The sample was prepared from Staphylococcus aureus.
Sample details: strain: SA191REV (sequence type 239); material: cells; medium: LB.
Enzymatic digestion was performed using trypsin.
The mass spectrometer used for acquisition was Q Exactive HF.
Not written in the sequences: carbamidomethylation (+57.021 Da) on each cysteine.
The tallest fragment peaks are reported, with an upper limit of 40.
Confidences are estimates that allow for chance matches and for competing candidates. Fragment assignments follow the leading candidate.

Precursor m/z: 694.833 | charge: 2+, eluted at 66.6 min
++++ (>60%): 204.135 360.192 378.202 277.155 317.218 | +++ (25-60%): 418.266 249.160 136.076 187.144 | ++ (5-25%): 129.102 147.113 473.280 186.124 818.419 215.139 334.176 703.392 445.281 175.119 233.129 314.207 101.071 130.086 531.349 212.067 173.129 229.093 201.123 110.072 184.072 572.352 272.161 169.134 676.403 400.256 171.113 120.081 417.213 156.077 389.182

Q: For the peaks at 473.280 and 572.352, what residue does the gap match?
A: The difference is 99.072, which corresponds to valine (V), residue mass 99.068.

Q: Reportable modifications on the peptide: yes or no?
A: No modifications to list.

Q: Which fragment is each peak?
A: 175.119 y1 +R | 473.280 y4 +IGQ | 572.352 y5 +V | 703.392 y6 +M | 818.419 y7 +D | 229.093 b2 +NN | 212.067 b2-NH3 | 101.071 immonium Q

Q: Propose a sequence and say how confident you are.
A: NNDNIDMVIGQR
Reliability: 0.99

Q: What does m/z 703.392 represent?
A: m/z 703.392 is labelled y6, which refers to the last 6 residues (MVIGQR), charge 1+.

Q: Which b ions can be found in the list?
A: b2.

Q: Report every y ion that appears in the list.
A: y1, y4, y5, y6 and y7.